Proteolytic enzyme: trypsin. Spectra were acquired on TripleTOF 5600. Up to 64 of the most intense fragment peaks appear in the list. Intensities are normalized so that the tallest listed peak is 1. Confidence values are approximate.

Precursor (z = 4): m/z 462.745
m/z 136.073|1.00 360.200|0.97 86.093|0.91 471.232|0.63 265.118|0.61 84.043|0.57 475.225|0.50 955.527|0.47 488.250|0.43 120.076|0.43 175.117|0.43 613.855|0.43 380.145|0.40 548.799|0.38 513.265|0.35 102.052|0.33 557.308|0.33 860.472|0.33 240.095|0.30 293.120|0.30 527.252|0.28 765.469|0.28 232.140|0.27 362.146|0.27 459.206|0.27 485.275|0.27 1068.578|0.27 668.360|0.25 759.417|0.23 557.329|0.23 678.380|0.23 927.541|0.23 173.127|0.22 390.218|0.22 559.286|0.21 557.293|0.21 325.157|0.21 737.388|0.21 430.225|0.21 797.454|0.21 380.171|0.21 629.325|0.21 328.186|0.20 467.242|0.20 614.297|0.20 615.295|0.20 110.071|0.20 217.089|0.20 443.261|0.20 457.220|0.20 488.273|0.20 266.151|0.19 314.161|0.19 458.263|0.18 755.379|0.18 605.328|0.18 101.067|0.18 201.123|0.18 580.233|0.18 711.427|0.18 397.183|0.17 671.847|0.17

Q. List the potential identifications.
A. YESLELC(cam)RPVLQQGR (0.99)

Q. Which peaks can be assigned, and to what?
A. 175.117: y1 | 232.140: y2 | 360.200: y3 | 488.250: y4 | 797.454: y7 | 557.308: y9++ | 613.855: y10++ | 380.145: b3 | 471.232: y4-NH3 | 605.328: y10-NH3++ | 475.225: b4-H2O | 615.295: b10-H2O++ | 671.847: b11-H2O++ | 265.118: a2 | 430.225: internal LC(cam)R | 459.206: internal ESLE | 136.073: immonium Y

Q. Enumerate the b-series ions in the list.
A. b3.

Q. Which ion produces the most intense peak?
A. That's immonium Y at m/z 136.073, in other words the immonium ion of tyrosine.

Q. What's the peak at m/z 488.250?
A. For m/z 488.250, the assignment is y4: the last 4 residues (QQGR), charge 1+.

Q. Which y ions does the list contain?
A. y1, y2, y3, y4, y7, y9 and y10.